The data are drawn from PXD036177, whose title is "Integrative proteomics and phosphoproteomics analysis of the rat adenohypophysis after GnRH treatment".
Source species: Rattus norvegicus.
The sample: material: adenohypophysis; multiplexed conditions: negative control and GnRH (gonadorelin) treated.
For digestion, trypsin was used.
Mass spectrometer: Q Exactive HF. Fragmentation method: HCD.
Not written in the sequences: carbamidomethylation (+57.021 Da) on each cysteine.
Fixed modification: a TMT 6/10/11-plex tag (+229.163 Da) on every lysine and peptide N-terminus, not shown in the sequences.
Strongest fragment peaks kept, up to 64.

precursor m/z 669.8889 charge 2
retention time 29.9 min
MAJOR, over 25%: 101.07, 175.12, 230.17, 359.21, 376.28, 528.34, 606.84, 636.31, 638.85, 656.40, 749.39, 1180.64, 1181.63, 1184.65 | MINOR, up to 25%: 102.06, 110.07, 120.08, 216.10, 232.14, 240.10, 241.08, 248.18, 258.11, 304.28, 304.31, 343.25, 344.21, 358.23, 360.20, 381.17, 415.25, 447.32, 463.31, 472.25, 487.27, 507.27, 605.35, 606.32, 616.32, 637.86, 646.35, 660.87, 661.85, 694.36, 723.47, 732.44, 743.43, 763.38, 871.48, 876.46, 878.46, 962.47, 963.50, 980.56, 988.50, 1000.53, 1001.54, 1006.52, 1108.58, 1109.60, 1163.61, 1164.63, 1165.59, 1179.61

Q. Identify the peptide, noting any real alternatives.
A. EQEFISK, 99%

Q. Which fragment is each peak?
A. 376.28 y(1); 463.31 y(2); 723.47 y(4); 980.56 y(6); 359.21 b(1); 487.27 b(2); 616.32 b(3); 763.38 b(4); 876.46 b(5); 963.50 b(6); 660.87 prec-H2O^2+; 101.07 imm. Q; 102.06 imm. E; 120.08 imm. F; 230.17 tag ion
Probably co-isolated: QGLQSQEQQLEFQGR (3+), giving 175.12 y(1); 232.14 y(2); 360.20 y(3); 415.25 b(2); 507.27 y(4); 528.34 b(3); 636.31 y(5); 656.40 b(4); 743.43 b(5); 749.39 y(6); 871.48 b(6); 1000.53 b(7)